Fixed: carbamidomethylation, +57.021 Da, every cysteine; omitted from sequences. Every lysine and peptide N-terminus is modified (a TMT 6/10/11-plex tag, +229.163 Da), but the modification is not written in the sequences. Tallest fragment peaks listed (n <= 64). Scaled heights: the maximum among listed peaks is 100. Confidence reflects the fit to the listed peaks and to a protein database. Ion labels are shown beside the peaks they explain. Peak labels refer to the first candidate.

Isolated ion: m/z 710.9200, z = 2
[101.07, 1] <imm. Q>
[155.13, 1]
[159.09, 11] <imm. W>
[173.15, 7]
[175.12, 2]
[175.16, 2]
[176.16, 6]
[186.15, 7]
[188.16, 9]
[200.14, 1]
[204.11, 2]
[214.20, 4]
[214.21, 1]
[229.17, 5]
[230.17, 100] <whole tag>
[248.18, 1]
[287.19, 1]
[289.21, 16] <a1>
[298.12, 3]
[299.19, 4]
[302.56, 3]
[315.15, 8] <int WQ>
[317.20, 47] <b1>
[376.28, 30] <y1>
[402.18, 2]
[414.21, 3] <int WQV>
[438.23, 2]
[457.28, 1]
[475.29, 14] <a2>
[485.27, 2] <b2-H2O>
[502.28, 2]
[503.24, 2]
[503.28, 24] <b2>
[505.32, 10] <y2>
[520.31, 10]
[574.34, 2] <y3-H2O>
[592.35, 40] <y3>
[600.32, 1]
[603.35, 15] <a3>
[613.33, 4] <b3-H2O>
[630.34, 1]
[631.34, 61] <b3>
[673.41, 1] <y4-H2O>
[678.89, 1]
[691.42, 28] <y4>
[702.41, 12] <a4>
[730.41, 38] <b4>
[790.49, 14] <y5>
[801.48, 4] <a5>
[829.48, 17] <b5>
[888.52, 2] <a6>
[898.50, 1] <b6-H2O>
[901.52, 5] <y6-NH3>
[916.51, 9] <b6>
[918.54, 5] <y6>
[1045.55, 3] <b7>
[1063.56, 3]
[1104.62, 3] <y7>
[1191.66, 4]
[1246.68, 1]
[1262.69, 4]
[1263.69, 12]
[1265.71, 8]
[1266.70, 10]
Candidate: SWQVVSEK [0.99]
Theoretical neutral mass: 1419.8128 Da; Error: +8.9 ppm; Intensity explained: 81%; Bond coverage: 7 of 7; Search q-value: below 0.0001; Neutral mass: 1419.825 Da; Residues the ladder does not order: none

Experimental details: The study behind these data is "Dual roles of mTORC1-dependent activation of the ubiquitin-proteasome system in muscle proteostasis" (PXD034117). The origin of the sample is Mus musculus. The sample: material: skeletal muscle. Digested with trypsin. Acquisition was done on Q Exactive HF.